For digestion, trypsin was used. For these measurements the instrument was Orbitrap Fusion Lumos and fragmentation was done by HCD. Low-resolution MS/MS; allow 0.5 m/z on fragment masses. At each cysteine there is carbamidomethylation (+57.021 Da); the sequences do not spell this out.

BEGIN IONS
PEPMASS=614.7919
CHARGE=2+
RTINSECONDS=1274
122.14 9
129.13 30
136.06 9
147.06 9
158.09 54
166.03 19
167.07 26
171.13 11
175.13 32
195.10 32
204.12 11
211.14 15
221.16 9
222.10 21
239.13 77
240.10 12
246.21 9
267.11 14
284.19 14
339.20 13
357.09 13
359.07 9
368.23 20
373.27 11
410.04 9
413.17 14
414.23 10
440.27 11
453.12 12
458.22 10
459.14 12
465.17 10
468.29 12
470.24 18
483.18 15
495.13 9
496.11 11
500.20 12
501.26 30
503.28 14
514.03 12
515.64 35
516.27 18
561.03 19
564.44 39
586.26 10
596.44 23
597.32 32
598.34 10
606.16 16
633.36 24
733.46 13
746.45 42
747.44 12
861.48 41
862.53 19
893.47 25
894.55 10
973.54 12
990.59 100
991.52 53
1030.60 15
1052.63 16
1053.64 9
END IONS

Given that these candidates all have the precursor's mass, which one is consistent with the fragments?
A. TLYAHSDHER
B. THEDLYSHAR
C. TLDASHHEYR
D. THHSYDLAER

The answer is B, THEDLYSHAR. The b and y ions that match come to 3 for A, 14 for B, 3 for C and 5 for D.

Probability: 99%
Ion assignments: 990.59 -> y8, 239.13 -> b2, 991.52 -> y8 M+1, 746.45 -> y6, 861.48 -> y7, 564.44 -> y9²⁺, 175.13 -> y1, 633.36 -> y5, 596.44 -> b5, 368.23 -> b3, 862.53 -> y7 M+1, 470.24 -> y4, 211.14 -> a2, 483.18 -> b4, 747.44 -> y6 M+1, 973.54 -> y8-NH3, 465.17 -> b4-H2O, 246.21 -> y2, 136.06 -> Y immonium, 221.16 -> b2-H2O